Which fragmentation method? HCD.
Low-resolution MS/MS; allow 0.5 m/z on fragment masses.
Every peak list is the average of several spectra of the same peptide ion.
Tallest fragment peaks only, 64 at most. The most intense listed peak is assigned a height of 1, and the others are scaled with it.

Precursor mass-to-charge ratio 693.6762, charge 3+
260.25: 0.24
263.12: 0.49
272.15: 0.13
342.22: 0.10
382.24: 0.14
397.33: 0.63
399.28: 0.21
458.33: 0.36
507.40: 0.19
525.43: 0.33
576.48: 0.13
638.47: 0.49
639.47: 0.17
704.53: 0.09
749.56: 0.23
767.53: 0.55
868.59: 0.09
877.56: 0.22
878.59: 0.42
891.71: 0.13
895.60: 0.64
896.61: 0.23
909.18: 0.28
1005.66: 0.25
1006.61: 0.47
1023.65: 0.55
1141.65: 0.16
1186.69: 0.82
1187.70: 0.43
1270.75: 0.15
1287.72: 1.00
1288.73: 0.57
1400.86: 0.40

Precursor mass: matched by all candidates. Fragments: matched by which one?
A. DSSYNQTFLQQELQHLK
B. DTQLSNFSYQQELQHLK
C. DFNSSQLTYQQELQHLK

Answer: C
Count of matched b and y ions: 8 for A, 10 for B and 12 for C.

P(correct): 99%
Peak identities:
mz,ion
260.25,y2
263.12,b2
342.22,y8+++
397.33,y3
507.40,y4-H2O
525.43,y4
638.47,y5
639.47,y5 iso1
749.56,y6-H2O
767.53,y6
877.56,y7-H2O
878.59,y7-NH3
895.60,y7
896.61,y7 iso1
909.18,y15++
1005.66,y8-H2O
1023.65,y8
1186.69,y9
1187.70,y9 iso1
1270.75,y10-NH3
1287.72,y10
1288.73,y10 iso1
1400.86,y11